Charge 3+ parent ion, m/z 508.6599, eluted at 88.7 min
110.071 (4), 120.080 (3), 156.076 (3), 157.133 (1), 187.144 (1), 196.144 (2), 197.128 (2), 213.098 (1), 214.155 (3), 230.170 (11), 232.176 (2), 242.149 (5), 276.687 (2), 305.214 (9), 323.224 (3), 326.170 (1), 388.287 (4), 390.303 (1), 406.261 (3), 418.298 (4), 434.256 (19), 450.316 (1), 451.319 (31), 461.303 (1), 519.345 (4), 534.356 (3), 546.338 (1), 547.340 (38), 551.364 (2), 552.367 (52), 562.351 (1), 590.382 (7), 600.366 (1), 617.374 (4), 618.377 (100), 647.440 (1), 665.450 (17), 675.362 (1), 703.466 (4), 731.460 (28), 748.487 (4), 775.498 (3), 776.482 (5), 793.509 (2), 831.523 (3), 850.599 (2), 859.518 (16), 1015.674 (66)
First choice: [TMTpro]-ELALQITK[TMTpro], 99%
PTMs: a TMTpro tag on the N-terminus and a TMTpro tag on K8 | Theoretical neutral mass: 1522.9580 Da | Precursor mass error: -0.1 ppm | Intensity explained: 74% | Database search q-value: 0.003 | Precursor neutral mass: 1522.958 Da | Order not fixed by the main ion series: none
What each peak is: int LQ-CO = 214.155, int LQ = 242.149, y(2)++ = 276.687, cleaved tag = 305.214, a(1) = 406.261, b(1) = 434.256, y(1) = 451.319, a(2) = 519.345, y(2)-H2O = 534.356, b(2) = 547.340, y(2) = 552.367, a(3) = 590.382, b(3)-H2O = 600.366, b(3) = 618.377, y(3)-H2O = 647.440, y(3) = 665.450, a(4) = 703.466, b(4) = 731.460, y(4)-H2O = 775.498, y(4)-NH3 = 776.482, y(4) = 793.509, a(5) = 831.523, b(5) = 859.518

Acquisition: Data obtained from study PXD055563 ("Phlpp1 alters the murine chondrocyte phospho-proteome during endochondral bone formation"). The biological source of the sample is Mus musculus. Experimental condition: material: chondrocytes; extract: total protein (unenriched); fraction: 12. Digestion protease: trypsin. Spectrometer: Orbitrap Fusion Lumos.